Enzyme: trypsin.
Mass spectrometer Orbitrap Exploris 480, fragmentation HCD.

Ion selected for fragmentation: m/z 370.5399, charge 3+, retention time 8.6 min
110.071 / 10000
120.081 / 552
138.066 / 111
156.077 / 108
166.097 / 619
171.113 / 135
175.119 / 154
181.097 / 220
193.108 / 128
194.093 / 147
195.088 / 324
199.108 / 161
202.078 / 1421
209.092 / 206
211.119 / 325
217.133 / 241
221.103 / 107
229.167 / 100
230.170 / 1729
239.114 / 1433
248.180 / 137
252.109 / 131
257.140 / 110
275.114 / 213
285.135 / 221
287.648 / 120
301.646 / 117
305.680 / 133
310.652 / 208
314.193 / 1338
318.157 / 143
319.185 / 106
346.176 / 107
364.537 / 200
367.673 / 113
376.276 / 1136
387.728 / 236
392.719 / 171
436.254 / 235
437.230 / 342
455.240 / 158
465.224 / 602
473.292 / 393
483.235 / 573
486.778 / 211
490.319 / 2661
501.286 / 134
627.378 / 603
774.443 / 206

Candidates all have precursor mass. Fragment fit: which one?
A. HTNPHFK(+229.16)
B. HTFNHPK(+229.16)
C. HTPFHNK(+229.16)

Answer: C (HTPFHNK(+229.16)). Matches (b and y ions) = 5 for A, 5 for B and 12 for C.

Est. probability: 0.99
Ions assigned:
110.071,imm H
120.081,imm F
171.113,int TP-CO
181.097,int TP-H2O
199.108,int TP
211.119,a_2
221.103,b_2-H2O
230.170,intact tag
239.114,b_2
252.109,int HN
257.140,int FH-CO
285.135,int FH
301.646,b_5-H2O 2+
305.680,y_3-NH3 2+
310.652,b_5 2+
314.193,y_3 2+
318.157,b_3-H2O
346.176,int TPF
364.537,precursor-H2O 3+
367.673,b_6 2+
376.276,y_1
387.728,y_4 2+
436.254,y_5 2+
455.240,a_4
465.224,b_4-H2O
473.292,y_2-NH3
483.235,b_4
486.778,y_6 2+
490.319,y_2
627.378,y_3
774.443,y_4